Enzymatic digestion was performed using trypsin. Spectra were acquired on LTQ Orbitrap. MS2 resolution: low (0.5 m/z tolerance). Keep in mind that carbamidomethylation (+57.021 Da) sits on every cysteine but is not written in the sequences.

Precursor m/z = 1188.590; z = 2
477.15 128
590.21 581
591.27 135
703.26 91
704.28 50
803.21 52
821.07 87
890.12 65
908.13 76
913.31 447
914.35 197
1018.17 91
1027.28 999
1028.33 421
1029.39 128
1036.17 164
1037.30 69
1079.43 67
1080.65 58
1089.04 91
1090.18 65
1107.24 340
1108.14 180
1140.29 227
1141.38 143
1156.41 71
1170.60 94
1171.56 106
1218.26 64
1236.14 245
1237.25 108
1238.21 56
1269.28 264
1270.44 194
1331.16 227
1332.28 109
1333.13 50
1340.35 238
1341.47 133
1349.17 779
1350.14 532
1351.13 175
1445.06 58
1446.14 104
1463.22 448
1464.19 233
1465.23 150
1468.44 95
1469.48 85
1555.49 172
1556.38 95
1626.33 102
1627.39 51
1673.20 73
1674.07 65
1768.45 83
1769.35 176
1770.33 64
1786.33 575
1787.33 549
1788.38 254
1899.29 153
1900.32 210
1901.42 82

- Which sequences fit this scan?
  * AFWETDASQAEINPLILTGDGK	high

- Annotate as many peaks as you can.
  y5 (477.15) | y6 (590.21) | y6 13C (591.27) | y7 (703.26) | y7 13C (704.28) | b7-H2O (803.21) | b7 (821.07) | b8-H2O (890.12) | b8 (908.13) | y9 (913.31) | y9 13C (914.35) | b9-H2O (1018.17) | y10 (1027.28) | y10 13C (1028.33) | b9 (1036.17) | b9 13C (1037.30) | b10-H2O (1089.04) | b10 (1107.24) | b10 13C (1108.14) | y11 (1140.29) | y11 13C (1141.38) | b11-H2O (1218.26) | b11 (1236.14) | b11 13C (1237.25) | y12 (1269.28) | y12 13C (1270.44) | b12-H2O (1331.16) | y13 (1340.35) | y13 13C (1341.47) | b12 (1349.17) | b12 13C (1350.14) | b13 (1463.22) | b13 13C (1464.19) | y14 (1468.44) | y14 13C (1469.48) | y15 (1555.49) | y15 13C (1556.38) | b16-H2O (1768.45)

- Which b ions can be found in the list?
  b7, b8, b9, b10, b11, b12 and b13.

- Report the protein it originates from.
  Succinate--CoA ligase [ADP-forming] subunit beta (sucC, B2UGE2, Ralstonia pickettii), residues 187 to 208.

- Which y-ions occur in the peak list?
  y5, y6, y7, y9, y10, y11, y12, y13, y14 and y15.

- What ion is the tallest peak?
  The ion observed at m/z 1027.28 is y10. It represents the last 10 residues (NPLILTGDGK), charge 1+.